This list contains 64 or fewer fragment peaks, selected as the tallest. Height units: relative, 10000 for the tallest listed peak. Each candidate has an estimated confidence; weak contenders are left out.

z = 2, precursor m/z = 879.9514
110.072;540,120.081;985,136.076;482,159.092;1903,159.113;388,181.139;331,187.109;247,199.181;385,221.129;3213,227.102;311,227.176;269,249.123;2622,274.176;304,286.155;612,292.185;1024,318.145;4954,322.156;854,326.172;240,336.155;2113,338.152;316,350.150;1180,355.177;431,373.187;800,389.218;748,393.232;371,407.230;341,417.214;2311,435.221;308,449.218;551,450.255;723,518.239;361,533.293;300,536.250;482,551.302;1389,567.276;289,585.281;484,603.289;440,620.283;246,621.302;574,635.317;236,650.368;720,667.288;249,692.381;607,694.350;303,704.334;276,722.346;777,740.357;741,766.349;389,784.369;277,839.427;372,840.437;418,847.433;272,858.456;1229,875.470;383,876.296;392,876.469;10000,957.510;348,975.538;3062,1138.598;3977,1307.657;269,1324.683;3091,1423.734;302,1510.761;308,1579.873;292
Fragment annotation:
292.185 → y2
393.232 → y3
450.255 → y4
551.302 → y5
650.368 → y6
876.469 → y8
975.538 → y9
1138.598 → y10
1324.683 → y11
1423.734 → y12
1510.761 → y13
249.123 → b2
336.155 → b3
435.221 → b4
621.302 → b5
784.369 → b6
274.176 → y2-H2O
533.293 → y5-H2O
858.456 → y8-H2O
957.510 → y9-H2O
1307.657 → y11-NH3
318.145 → b3-H2O
417.214 → b4-H2O
603.289 → b5-H2O
766.349 → b6-H2O
221.129 → a2
407.230 → a4
159.113 → internal SV-CO
187.109 → internal SV
227.102 → internal PE
286.155 → internal VW
322.156 → internal WY-CO
326.172 → internal VPE
350.150 → internal WY
355.177 → internal SVW-H2O
373.187 → internal SVW
449.218 → internal VWY
536.250 → internal SVWY
110.072 → H immonium
120.081 → F immonium
136.076 → Y immonium
159.092 → W immonium
Candidate: TFSVWYVPEVTGTHK[+8.0142], probability 99%
Modifications: a heavy SILAC label on K15; Elemental formula: C77[13C]6H119N17[15N]2O23; Calculated mass: 1757.8868 Da; Precursor error: +0.8 ppm; Explained intensity: 86%; Cleavages seen: 11 of 14; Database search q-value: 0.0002; Protein match: Filamin-A (FLNA, P21333); Protein positions: 341-355; Organism: Homo sapiens; Observed mass: 1757.888 Da; Order taken from the database: T1-F2, P8-E9, H14-K15

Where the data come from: This one is from Homo sapiens. The sample: strain: SNU-1; material: cells; health: stomach cancer; fraction: fraction 7. The proteins had been digested by trypsin. The fragmentation method was HCD, and the measurements were made on Q Exactive.